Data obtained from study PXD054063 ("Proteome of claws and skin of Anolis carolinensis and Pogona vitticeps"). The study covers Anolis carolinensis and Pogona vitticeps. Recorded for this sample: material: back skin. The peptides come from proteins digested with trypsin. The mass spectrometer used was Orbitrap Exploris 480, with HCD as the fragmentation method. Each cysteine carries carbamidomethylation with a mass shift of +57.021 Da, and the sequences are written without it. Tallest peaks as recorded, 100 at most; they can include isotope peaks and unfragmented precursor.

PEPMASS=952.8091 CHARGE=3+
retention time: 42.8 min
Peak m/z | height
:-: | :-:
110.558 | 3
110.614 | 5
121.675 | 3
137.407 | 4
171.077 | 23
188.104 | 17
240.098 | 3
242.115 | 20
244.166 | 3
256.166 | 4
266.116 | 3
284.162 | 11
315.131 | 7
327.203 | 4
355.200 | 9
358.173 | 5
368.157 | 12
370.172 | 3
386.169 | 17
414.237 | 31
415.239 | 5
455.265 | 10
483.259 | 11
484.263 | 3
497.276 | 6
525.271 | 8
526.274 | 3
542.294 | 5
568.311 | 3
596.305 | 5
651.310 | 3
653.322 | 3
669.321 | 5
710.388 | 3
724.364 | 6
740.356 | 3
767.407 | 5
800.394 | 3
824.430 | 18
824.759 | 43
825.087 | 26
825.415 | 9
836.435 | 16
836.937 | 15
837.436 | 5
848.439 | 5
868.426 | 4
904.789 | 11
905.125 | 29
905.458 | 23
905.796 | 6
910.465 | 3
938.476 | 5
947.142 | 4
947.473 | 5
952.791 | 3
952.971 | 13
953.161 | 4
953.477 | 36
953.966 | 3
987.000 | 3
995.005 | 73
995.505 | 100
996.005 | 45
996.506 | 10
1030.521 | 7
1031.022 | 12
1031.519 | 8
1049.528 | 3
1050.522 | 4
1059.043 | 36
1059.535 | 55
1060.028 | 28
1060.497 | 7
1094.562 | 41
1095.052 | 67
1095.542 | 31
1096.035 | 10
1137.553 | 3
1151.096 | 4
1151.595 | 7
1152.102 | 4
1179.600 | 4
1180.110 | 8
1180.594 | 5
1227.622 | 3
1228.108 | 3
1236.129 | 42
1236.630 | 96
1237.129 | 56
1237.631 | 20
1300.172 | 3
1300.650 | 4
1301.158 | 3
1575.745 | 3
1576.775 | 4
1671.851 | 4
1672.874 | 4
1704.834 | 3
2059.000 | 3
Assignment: GSP(+15.99)GAP(+15.99)GIAGAP(+15.99)GFP(+15.99)GARGPAGPQGPAGAP(+15.99)GPK
Match confidence: 70%
Peak annotations: 240.098: b3-H2O, 242.115: int. P(+15.99)GA, 244.166: y2, 284.162: y3-NH3, 315.131: b4, 355.200: int. AP(+15.99)GI, 358.173: a5, 368.157: b5-H2O, 386.169: b5, 414.237: y4, 415.239: y4 13C, 483.259: int. P(+15.99)GIAGA, 484.263: int. P(+15.99)GIAGA 13C, 525.271: y12^2, 542.294: y6, 596.305: y7-NH3, 651.310: b8-H2O, 669.321: b8, 710.388: y8, 740.356: b9, 767.407: y9, 836.435: y19^2, 836.937: y19^2 13C, 837.436: y19^2 13C2, 868.426: b11, 904.789: y31^3, 905.125: y31^3 13C, 905.458: y31^3 13C2, 905.796: y31^3 13C3, 938.476: y21^2, 947.142: precursor-NH3^3, 947.473: precursor-NH3^3 13C, 995.005: y22^2, 995.505: y22^2 13C, 996.005: y22^2 13C2, 996.506: y22^2 13C3, 1030.521: y23^2, 1031.022: y23^2 13C, 1031.519: y23^2 13C2, 1049.528: y12, 1050.522: y24-NH3^2, 1059.043: y24^2, 1094.562: y25^2, 1151.096: y26^2, 1151.595: y26^2 13C, 1152.102: y26^2 13C2, 1179.600: y27^2, 1180.110: y27^2 13C, 1227.622: y28-NH3^2, 1236.129: y28^2, 1236.630: y28^2 13C, 1237.129: y28^2 13C2, 1237.631: y28^2 13C3, 1300.172: y30^2, 1671.851: y19